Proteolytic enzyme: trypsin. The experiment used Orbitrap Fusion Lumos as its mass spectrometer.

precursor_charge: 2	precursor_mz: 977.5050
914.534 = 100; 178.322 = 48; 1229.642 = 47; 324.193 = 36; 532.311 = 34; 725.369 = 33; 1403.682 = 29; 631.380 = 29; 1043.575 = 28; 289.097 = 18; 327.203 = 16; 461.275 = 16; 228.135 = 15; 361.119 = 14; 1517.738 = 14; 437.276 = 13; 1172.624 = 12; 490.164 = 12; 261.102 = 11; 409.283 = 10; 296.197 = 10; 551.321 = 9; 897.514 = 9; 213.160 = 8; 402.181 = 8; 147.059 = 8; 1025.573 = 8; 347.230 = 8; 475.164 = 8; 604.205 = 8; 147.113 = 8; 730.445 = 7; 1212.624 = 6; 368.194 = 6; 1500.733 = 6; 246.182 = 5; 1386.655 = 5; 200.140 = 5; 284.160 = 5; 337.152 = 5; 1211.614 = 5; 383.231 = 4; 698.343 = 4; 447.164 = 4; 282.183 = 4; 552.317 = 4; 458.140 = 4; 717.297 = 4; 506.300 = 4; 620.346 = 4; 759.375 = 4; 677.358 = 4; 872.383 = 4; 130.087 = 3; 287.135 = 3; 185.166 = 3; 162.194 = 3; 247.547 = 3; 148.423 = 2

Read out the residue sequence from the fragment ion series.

At charge 2+, a precursor m/z of 977.5050 gives a neutral mass of 1952.995 Da.

y ions in order from the C-terminus, measured from water plus a proton (19.018):
y1 147.113: +128.095 = K
y2 246.182: +99.069 = V
y3 347.230: +101.048 = T
y4 461.275: +114.045 = N
y5 532.311: +71.036 = A
y6 631.380: +99.069 = V
y7 730.445: +99.065 = V
y9 914.534: +184.089 = a gap that could be P + S
y10 1043.575: +129.041 = E
y11 1172.624: +129.049 = E
y12 1229.642: +57.018 = G
y13 1403.682: +174.040 = C(+71.04)
y14 1517.738: +114.056 = N
Between the last y ion and the whole peptide (MH+): 436.26 = a stretch that the mass alone does not identify

b fragments, read from the N-terminus, starting with one proton (1.007):
b 324.193: +323.186 = a stretch that the mass alone does not identify
b 437.276: +113.083 = L/I
b 551.321: +114.045 = N
b 725.369: +174.048 = C(+71.04)

From these steps alone: [323.186 Da]LNC[Propionamide]GEE[184.089 Da]VVANTVK. Read L as L or I.

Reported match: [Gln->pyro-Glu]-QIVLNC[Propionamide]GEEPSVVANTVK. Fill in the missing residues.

323.186 = [Gln->pyro-Glu]-QIV (calculated 323.185)
184.089 = PS (calculated 184.085)
Peptide mass: 1952.988 Da (calculated).

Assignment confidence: very high
Fragment annotation: {"y(1)-NH3": 130.087, "y(1)": 147.113, "int. IV-CO": 185.166, "int. LN-CO": 200.140, "int. IV": 213.160, "int. LN": 228.135, "y(2)": 246.182, "int. NC[Propionamide]-CO": 261.102, "int. PSV": 284.160, "int. ANT": 287.135, "int. NC[Propionamide]": 289.097, "a(3)": 296.197, "b(3)": 324.193, "int. VLN": 327.203, "y(3)": 347.230, "int. C[Propionamide]GE": 361.119, "int. PSVV": 383.231, "int. LNC[Propionamide]": 402.181, "a(4)": 409.283, "b(4)": 437.276, "y(4)": 461.275, "int. NC[Propionamide]GE": 475.164, "int. C[Propionamide]GEE": 490.164, "y(5)": 532.311, "b(5)": 551.321, "y(6)": 631.380, "b(6)": 725.369, "y(7)": 730.445, "y(14)^2": 759.375, "y(9)-NH3": 897.514, "y(9)": 914.534, "y(10)-H2O": 1025.573, "y(10)": 1043.575, "y(11)": 1172.624, "y(12)-NH3": 1212.624, "y(12)": 1229.642, "y(13)-NH3": 1386.655, "y(13)": 1403.682, "y(14)": 1517.738}